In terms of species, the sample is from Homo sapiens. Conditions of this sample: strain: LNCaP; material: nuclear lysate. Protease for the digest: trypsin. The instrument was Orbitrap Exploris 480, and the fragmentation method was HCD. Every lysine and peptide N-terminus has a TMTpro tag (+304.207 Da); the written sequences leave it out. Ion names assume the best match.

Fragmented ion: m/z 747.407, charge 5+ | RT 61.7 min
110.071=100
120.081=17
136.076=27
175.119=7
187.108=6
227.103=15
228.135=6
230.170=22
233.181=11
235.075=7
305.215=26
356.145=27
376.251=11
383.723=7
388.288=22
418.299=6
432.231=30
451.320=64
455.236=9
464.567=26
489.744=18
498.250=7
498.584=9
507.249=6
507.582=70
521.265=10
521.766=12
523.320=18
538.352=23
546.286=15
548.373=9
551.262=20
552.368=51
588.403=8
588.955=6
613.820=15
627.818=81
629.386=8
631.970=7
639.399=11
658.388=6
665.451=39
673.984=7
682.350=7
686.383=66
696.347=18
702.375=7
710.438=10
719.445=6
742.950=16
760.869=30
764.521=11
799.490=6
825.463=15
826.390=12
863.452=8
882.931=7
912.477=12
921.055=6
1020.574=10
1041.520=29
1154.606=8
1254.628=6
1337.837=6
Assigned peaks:
imm(H)	110.071
y1	451.320
imm(Y)	136.076
whole tag	305.215
y2	538.352
y8++	742.950
y5	825.463
y3	639.399
y4	710.438
y6++	629.386
y9++	799.490
b10+++	507.249
y12++	921.055
Peptide call: TREGNDLYHEMIESGVINLKDATSK
Reliability: 0.85
Alternative assignments: TREGDNLYHEMIESGVINLKDATSK (confidence 0.05)
These differ by one swap of neighbours.
Modified residues: only the fixed ones | Formula: C143[13C]21H269N37[15N]6O52S | Theoretical neutral mass: 3731.9974 Da | Cleavages seen: 10 of 24 | Species: Homo sapiens | Neutral mass: 3731.999 Da | Stretches of unproven order: T1-E10, M11-E13, S14-V16, N18-L19